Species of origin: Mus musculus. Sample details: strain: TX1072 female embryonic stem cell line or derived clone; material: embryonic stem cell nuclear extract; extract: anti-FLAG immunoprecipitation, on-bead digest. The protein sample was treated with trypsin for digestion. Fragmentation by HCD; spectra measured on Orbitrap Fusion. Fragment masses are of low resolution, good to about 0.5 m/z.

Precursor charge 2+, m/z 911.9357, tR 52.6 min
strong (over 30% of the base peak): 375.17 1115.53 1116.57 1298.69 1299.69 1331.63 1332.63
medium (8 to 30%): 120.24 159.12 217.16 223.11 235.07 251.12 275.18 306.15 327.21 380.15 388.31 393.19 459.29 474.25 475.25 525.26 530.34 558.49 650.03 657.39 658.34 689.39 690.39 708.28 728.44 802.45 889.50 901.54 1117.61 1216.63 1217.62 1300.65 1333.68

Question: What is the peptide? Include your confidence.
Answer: SAFSVDTPEQCQAALQK
Posterior probability: 99%

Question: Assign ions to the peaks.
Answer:
275.18 → y2
388.31 → y3
459.29 → y4
530.34 → y5
889.50 → y8
1115.53 → y10
558.49 → y10++
1216.63 → y11
1331.63 → y12
159.12 → b2
306.15 → b3
393.19 → b4
708.28 → b7
657.39 → y12-H2O++
375.17 → b4-H2O
474.25 → b5-H2O
475.25 → b5-NH3
120.24 → immonium F
1116.57 → y10 iso1
1217.62 → y11 iso1
1332.63 → y12 iso1

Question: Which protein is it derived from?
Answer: Gem-associated protein 5 (Gemin5, Q8BX17), residues 1166 to 1182.

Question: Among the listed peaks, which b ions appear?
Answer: b2, b3, b4 and b7.